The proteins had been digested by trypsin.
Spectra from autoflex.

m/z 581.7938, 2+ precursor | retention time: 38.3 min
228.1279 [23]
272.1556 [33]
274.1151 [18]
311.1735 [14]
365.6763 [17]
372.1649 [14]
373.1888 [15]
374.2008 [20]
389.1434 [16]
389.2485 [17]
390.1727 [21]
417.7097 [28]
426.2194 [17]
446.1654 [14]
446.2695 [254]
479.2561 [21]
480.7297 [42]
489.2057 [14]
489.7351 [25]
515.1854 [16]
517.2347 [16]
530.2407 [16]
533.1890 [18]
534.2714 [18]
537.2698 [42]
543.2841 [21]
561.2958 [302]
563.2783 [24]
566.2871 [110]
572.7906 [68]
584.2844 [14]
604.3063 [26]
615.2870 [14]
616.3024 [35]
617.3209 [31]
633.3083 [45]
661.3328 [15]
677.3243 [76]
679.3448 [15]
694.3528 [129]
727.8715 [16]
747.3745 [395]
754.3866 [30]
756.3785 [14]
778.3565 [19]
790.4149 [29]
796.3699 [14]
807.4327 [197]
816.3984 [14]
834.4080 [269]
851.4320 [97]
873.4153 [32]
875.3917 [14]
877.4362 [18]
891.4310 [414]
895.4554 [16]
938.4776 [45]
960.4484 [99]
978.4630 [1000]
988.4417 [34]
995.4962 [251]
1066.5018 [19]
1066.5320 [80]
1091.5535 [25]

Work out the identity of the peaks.
389.2485 -> y3, 446.2695 -> y4, 561.2958 -> y5, 747.3745 -> y6, 834.4080 -> y7, 417.7097 -> y7^2, 891.4310 -> y8, 978.4630 -> y9, 489.7351 -> y9^2, 1091.5535 -> y10, 272.1556 -> b3, 875.3917 -> b9, 543.2841 -> y5-18, 365.6763 -> y6-17^2, 816.3984 -> y7-18, 873.4153 -> y8-18, 960.4484 -> y9-18, 480.7297 -> y9-18^2, 537.2698 -> y10-18^2, 311.1735 -> b4-18, 584.2844 -> b6-18, 572.7906 -> p-18^2, 389.1434 -> internal-SWD, 446.1654 -> internal-GSWD

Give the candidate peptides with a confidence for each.
ALSGSWDGTLR - very strong, 99%

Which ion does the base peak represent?
Peak at m/z 978.4630, assigned y9: the last 9 residues (SGSWDGTLR), charge 1+.

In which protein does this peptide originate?
Small ribosomal subunit protein RACK1 (RACK1, P63244), residues 78 to 88.